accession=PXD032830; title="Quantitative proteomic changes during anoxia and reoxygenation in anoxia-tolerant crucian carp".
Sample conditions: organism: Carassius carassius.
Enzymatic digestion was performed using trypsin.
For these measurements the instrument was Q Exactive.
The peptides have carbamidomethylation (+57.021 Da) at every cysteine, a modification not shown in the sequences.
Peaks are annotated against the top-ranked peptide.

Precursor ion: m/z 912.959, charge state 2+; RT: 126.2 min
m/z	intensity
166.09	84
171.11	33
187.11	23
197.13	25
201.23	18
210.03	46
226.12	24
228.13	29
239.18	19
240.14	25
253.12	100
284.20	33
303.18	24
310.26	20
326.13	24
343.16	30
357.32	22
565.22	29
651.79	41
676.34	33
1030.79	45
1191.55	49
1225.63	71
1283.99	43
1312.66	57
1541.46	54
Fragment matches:
- 166.09: y1 +F
- 253.12: y2 +S
- 1312.66: y12
- 171.11: b2 +GI
- 284.20: b3 +I
- 343.16: internal IND
Plausible peptides:
1. GIINDSPTDRFLGSVSF, probability 90%
Modifications: none | Chemical formula: C81H125N21O27 | Intensity explained: 34% | Bond coverage: 5 of 16 | Measured neutral mass: 1823.903 Da | Order not shown by the fragments: G1-I2, N4-D5, S6-V15